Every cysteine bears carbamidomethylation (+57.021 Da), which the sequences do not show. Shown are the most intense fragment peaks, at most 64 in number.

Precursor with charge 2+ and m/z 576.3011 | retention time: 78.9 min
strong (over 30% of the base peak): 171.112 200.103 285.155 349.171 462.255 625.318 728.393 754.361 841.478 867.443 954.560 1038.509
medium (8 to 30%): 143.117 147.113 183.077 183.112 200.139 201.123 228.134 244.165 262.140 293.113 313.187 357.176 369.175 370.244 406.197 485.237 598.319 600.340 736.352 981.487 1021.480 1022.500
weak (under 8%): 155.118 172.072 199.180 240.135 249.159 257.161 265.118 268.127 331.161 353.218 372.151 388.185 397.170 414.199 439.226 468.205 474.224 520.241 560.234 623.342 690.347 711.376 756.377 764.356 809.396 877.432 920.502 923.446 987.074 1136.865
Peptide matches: {"IGNIEYISDK": 0.99}
Modifications: none; Molecular formula: C51H82N12O18; Calculated mass: 1150.5870 Da; Bonds covered: 9 of 9; Protein: Alanine--tRNA ligase (alaS, P61698); Species: Bdellovibrio bacteriovorus; Measured neutral mass: 1150.588 Da
Fragment ions: 143.117: a2 | 147.113: y1 | 171.112: b2 | 172.072: int GN | 183.112: int IS-H2O | 200.139: int NI-CO | 201.123: int IS | 228.134: int NI | 257.161: a3 | 262.140: y2 | 265.118: int EY-CO | 268.127: b3-NH3 | 285.155: b3 | 293.113: int EY | 331.161: y3-H2O | 349.171: y3 | 357.176: int NIE | 388.185: int IEY-H2O | 406.197: int IEY | 414.199: int GNIE | 462.255: y4 | 520.241: int NIEY | 625.318: y5 | 690.347: b6 | 736.352: y6-H2O | 754.361: y6 | 867.443: y7 | 981.487: y8 | 1021.480: y9-NH3 | 1038.509: y9

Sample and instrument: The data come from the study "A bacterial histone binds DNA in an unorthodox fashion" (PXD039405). Recorded for this sample: organism: Bdellovibrio bacteriovorus; material: cells; extract: whole cell extract; method: Q Exactive, HCD, 120 min gradient. Proteolytic enzyme: trypsin. Peptide fragmentation: HCD.